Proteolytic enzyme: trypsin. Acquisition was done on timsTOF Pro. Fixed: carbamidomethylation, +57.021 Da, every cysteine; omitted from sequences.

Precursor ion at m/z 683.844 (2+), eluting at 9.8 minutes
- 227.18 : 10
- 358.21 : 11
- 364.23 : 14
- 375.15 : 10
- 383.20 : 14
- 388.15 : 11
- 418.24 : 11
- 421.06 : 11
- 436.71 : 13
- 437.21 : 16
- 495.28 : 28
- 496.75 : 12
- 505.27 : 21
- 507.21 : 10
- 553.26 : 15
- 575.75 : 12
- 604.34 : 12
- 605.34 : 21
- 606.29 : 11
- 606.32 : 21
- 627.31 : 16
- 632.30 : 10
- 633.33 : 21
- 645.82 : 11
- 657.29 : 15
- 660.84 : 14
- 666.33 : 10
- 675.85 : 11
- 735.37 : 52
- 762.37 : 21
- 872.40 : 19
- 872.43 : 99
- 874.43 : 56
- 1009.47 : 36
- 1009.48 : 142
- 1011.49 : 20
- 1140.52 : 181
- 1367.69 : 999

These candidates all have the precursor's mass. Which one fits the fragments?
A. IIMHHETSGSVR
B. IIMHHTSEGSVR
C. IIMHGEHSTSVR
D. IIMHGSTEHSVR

Candidate A, IIMHHETSGSVR. Matched b and y ions by option: 12 for A, 10 for B, 8 for C and 8 for D.

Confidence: highly likely, 90%
Explained peaks: 418.24 y4, 505.27 y5, 606.32 y6, 735.37 y7, 872.43 y8, 436.71 y8++, 1009.48 y9, 1140.52 y10, 627.31 y11++, 227.18 b2, 358.21 b3, 495.28 b4, 375.15 int ETSG